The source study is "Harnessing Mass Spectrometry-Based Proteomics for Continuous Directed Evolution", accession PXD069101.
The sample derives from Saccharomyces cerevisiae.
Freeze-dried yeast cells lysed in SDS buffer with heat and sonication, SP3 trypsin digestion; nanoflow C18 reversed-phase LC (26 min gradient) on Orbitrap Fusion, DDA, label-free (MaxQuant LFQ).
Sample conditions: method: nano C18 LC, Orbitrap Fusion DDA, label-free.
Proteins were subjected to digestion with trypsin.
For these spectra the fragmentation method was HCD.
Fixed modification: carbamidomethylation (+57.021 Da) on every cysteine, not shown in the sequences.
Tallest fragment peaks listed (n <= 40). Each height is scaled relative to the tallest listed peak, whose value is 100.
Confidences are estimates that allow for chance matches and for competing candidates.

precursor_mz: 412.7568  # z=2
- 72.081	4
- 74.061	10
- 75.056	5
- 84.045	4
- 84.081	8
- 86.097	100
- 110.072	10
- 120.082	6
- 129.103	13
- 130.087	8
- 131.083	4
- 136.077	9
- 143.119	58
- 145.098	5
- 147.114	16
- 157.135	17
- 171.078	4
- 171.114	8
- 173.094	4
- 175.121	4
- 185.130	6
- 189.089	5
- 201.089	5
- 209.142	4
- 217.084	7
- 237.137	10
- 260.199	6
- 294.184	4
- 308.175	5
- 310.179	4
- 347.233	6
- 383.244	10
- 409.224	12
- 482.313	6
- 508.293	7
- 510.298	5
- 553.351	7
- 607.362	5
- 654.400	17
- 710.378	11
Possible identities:
* GITAVHVK (firm)
Modified residues: none
Molecular formula: C37H65N11O10
Calculated monoisotopic mass: 823.4916 Da
Mass error: +9.0 ppm
Intensity explained: 72%
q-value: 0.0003
Neutral mass: 823.499 Da
Residues the ladder does not order: G1-I2, H6-V7
Fragment ions: {"imm. L/I": 86.097, "a2": 143.119, "y6": 654.400, "y1": 147.114, "y1-H2O": 129.103, "internal TAVH": 409.224, "internal VH": 237.137, "y3": 383.244, "imm. H": 110.072, "imm. T": 74.061, "imm. K-NH3": 84.081, "b2": 171.114, "y1-NH3": 130.087, "y5": 553.351, "y4": 482.313, "internal AVH": 308.175, "internal TA-CO": 145.098, "internal TA": 173.094, "internal VH-CO": 209.142, "imm. V": 72.081}